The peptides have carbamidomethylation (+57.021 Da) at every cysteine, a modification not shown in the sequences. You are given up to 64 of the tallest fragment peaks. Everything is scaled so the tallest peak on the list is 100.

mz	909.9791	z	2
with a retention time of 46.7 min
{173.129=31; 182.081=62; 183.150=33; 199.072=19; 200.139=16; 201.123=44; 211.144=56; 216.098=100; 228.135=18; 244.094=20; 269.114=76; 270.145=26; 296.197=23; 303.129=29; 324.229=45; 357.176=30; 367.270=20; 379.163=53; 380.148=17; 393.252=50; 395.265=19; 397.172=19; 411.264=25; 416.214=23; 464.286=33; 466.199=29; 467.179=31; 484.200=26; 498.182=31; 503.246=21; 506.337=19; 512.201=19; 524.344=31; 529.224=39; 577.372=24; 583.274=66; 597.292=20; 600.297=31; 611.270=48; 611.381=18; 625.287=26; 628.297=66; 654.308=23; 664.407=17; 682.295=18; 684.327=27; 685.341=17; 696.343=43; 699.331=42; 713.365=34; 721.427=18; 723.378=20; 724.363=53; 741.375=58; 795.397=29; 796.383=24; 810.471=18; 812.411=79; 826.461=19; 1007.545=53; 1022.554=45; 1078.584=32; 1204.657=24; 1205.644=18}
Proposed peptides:
1. VGDENLIAPLISLSQSY, 99%
Chemical formula: C81H131N19O28
Precursor error: +1.4 ppm
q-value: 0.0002
Neutral mass: 1817.944 Da
Termini: one end was not made by the enzyme
Residues whose order the peaks leave open: V1-L6, P9-L10
Peaks accounted for:
internal IS-CO 173.129
y(1) 182.081
internal PL-CO 183.150
internal NL-CO 200.139
internal IS 201.123
internal PL 211.144
internal SQ 216.098
internal NL 228.135
internal EN 244.094
y(2) 269.114
internal SQS 303.129
internal PLI 324.229
internal ENL 357.176
y(3)-H2O 379.163
y(3)-NH3 380.148
internal LIAP 395.265
y(3) 397.172
internal PLIS 411.264
internal SLSQ 416.214
y(4)-H2O 466.199
y(4)-NH3 467.179
y(4) 484.200
b(5)-NH3 498.182
internal PLISL 524.344
y(5) 597.292
a(6) 600.297
b(6)-NH3 611.270
internal PLISLS 611.381
b(6) 628.297
y(6) 684.327
b(7)-H2O 723.378
b(7)-NH3 724.363
b(7) 741.375
b(8)-NH3 795.397
b(8) 812.411
y(9) 1007.545
b(10) 1022.554
y(10) 1078.584
b(12)-H2O 1204.657
b(12)-NH3 1205.644

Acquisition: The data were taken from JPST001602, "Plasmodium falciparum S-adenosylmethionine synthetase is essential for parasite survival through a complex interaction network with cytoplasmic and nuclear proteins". Recorded for this sample: organism: Plasmodium falciparum; strain: NF54; extract: streptavidin pull-down of biotinylated proteins; method: nanoLC-MS/MS Orbitrap Exploris 480 DDA positive mode. Protease for the digest: trypsin. Fragment ions were generated by HCD.